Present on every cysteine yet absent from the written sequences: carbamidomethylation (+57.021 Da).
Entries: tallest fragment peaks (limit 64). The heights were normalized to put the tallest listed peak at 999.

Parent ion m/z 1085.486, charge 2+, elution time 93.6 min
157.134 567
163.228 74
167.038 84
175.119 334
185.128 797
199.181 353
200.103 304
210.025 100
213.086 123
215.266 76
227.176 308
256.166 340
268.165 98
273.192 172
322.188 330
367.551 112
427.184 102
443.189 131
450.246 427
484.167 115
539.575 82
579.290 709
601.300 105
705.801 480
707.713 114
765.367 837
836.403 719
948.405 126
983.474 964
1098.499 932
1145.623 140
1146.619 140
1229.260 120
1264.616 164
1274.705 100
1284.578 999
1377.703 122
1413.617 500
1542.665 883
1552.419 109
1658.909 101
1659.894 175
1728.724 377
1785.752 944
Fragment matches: 1284.578 (y9); 983.474 (y7); 1785.752 (y14); 1098.499 (y8); 1542.665 (y11); 765.367 (y5); 185.128 (b2); 836.403 (y6); 579.290 (y4); 157.134 (a2); 1413.617 (y10); 450.246 (y3); 1728.724 (y13); 256.166 (b3); 175.119 (y1); 322.188 (y2); 200.103 (internal-AQ); 948.405 (y15-H2O^2)
Interpretation: AIAQGGEEEWDFAWEQFR at M+1 - 90%
PTMs: none
Molecular formula: C99H133N25O31
Bonds covered: 15 of 17
Protein match: Aminopeptidase N (ANPEP, P15144)
Taxon: Homo sapiens
Order not shown by the fragments: A1-I2, G6-E7

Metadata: Sample origin: Homo sapiens. Method used for fragmentation: HCD.